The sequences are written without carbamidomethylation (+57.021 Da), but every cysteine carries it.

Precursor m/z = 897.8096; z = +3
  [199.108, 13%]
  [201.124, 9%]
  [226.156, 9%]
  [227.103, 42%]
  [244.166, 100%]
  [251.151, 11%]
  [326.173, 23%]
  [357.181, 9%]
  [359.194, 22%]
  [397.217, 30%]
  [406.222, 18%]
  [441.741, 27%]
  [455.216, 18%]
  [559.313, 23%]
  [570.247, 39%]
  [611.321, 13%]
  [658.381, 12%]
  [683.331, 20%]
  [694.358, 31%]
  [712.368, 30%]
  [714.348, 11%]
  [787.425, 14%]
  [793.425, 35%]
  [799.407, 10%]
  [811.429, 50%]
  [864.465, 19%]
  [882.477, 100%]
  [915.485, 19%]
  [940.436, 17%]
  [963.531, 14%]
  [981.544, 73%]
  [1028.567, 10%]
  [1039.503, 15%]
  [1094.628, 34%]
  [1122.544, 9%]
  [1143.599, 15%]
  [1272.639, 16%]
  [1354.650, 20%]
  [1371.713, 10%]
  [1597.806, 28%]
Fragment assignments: 244.166 y2; 359.194 y3; 559.313 y5; 658.381 y6; 787.425 y7; 915.485 y8; 1028.567 y9; 1143.599 y10; 1272.639 y11; 1371.713 y12; 1597.806 y14; 799.407 y14^2; 251.151 b2; 611.321 b6; 712.368 b7; 811.429 b8; 406.222 b8^2; 882.477 b9; 441.741 b9^2; 981.544 b10; 1094.628 b11; 226.156 y2-18; 694.358 b7-18; 793.425 b8-18; 397.217 b8-18^2; 864.465 b9-18; 963.531 b10-18; 199.108 int. PE-28; 201.124 int. TV; 227.103 int. PE; 326.173 int. PEV; 357.181 int. DIQ; 455.216 int. PEVE; 570.247 int. PEVED; 683.331 int. PEVEDI
Top hit: IHTSTATVAVLPEVEDIQEVTVDPK, 98%
Modifications: none
Elemental formula: C118H195N29O42
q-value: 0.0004
Protein: Peptide chain release factor 1 (prfA, Q8R5W0)
Residues the ladder does not order: I1-H2, T3-A6, P12-E13, T21-V22, P24-K25

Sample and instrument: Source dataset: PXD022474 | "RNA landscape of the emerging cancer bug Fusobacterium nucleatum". Sample organism: Fusobacterium nucleatum subsp. nucleatum ATCC 23726. Sample details: strain: ATCC 23726. The digesting enzyme was trypsin. Instrument used: Orbitrap Fusion. Fragmentation used: HCD.